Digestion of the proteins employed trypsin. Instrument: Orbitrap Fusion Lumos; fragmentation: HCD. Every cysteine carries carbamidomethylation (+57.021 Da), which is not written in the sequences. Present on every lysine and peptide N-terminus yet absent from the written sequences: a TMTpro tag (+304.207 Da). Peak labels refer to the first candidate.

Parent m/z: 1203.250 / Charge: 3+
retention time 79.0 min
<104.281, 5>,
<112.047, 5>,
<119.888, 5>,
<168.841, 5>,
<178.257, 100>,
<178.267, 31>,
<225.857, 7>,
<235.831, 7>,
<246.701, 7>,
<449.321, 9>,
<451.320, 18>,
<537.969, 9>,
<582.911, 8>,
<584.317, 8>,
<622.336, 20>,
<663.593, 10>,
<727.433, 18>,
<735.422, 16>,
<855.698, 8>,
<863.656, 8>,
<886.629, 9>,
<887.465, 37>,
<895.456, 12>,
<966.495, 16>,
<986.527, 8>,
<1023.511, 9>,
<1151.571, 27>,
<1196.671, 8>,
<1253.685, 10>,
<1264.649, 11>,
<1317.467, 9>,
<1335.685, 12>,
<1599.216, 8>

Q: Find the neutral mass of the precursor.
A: Neutral mass: 3606.728 Da; formula: (m/z − 1.00728) × 3.

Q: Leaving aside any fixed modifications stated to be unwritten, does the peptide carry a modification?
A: No, none to report.

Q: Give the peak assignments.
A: 451.320 y1, 727.433 y3, 887.465 y4, 986.527 y5, 1196.671 y7, 1253.685 y8, 622.336 b3, 735.422 b4, 895.456 b5, 966.495 b6, 1023.511 b7, 1151.571 b8, 1264.649 b9, 1335.685 b10

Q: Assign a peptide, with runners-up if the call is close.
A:
1. STELCAGQLAGGVDSCQGDSGGPLVCFEK [confident, 99%]

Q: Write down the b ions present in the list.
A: b3, b4, b5, b6, b7, b8, b9 and b10.